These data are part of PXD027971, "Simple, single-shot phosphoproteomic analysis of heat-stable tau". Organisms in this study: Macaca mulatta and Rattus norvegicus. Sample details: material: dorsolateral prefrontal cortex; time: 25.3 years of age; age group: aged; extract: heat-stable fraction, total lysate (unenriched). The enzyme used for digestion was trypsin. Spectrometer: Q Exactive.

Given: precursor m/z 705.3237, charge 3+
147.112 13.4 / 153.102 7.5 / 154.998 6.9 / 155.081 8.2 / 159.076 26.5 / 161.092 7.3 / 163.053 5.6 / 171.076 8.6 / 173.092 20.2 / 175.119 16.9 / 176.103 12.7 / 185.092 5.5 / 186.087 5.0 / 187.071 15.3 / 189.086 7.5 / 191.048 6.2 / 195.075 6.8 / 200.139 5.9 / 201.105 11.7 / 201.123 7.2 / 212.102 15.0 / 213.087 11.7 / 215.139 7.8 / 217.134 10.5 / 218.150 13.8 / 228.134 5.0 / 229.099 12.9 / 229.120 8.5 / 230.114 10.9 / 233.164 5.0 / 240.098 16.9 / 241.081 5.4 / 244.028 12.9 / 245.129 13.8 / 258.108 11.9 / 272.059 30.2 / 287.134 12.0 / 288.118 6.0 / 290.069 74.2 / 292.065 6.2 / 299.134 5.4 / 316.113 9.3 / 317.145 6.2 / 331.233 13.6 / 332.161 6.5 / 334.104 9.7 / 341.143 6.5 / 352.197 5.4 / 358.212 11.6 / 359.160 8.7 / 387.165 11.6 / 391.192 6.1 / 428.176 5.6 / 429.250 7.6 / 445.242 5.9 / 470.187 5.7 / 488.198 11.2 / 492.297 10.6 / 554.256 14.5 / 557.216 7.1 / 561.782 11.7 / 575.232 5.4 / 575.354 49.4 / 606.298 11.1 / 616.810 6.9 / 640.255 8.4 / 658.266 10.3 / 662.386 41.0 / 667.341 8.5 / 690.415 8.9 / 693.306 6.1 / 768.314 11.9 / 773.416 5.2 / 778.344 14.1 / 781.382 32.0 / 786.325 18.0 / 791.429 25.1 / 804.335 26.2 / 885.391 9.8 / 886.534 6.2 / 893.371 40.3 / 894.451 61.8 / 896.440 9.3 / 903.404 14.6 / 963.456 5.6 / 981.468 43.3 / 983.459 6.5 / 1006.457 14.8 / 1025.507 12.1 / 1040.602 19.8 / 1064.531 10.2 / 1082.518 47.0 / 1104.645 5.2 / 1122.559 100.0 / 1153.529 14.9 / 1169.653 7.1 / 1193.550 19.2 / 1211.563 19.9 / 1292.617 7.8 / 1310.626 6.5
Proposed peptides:
  ATGEESTQVETSCESPFLAK	very high
Modified residues: none
Chemical formula: C88H140N22O36S
Error: -1.4 ppm
Share of listed intensity explained: 39%
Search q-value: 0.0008
Order taken from the database: A1-T2, T7-Q8, S12-C13, P16-F17
Peak identities:
147.112 → y1
155.081 → b2-H2O
173.092 → b2
200.139 → y2-H2O
201.123 → y2-NH3
212.102 → b3-H2O
218.150 → y2
230.114 → b3
288.118 → internal TGE
299.134 → internal STQ-H2O
316.113 → internal GEE
317.145 → internal STQ
331.233 → y3
332.161 → internal SPF
341.143 → b4-H2O
358.212 → internal PFL
359.160 → b4
429.250 → internal PFLA
445.242 → internal SPFL
470.187 → b5-H2O
488.198 → b5
557.216 → b6-H2O
575.232 → b6
575.354 → y5
658.266 → b7-H2O
662.386 → y6
773.416 → y7-H2O
786.325 → b8-H2O
791.429 → y7
804.335 → b8
885.391 → b9-H2O
903.404 → b9
963.456 → y9-H2O
981.468 → y9
1082.518 → y10
1193.550 → y11-H2O
1211.563 → y11
1292.617 → y12-H2O
1310.626 → y12